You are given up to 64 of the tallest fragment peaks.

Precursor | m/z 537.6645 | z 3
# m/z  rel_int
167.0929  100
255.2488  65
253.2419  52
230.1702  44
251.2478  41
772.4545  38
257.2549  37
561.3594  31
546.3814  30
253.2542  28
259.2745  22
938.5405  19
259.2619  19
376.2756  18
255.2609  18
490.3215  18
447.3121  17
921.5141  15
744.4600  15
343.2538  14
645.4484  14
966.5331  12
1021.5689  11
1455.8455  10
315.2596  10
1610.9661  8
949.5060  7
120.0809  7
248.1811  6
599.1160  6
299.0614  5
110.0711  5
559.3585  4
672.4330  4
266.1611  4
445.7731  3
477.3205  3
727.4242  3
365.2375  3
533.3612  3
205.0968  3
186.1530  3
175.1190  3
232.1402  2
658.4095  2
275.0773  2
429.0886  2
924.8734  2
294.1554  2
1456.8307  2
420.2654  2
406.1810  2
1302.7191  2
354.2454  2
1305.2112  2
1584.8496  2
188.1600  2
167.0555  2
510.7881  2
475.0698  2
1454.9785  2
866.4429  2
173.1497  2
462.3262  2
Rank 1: [TMT6plex]-IFAPNH[Carbamidomethyl]VVAK[TMT6plex]
Probability: 90%
Calculated monoisotopic mass: 1609.9710 Da
Error: +0.4 ppm
Bonds covered: 9 of 9
Species: Cyprinodon variegatus
Observed mass: 1609.972 Da
Order not shown by the fragments: none
Peak identities: 110.0711 imm. H; 120.0809 imm. F; 230.1702 whole tag; 315.2596 a1; 343.2538 b1; 376.2756 y1; 406.1810 int(PNH[Carbamidomethyl]); 420.2654 y5^2; 447.3121 y2; 462.3262 a2; 490.3215 b2; 533.3612 a3; 546.3814 y3; 561.3594 b3; 645.4484 y4; 658.4095 b4; 744.4600 a5; 772.4545 b5; 938.5405 a6; 949.5060 b6-NH3; 966.5331 b6; 1610.9661 parent

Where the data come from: Sample: Cyprinodon variegatus. Recorded for this sample: run type: fraction series; material: liver; sex: male; TMT mix: 5 ethinyl estradiol 100 ng/L pools and 5 solvent control (DMSO) pools; time: 7 days exposure. Proteolysis was carried out with trypsin. These spectra were measured on LTQ Orbitrap Elite.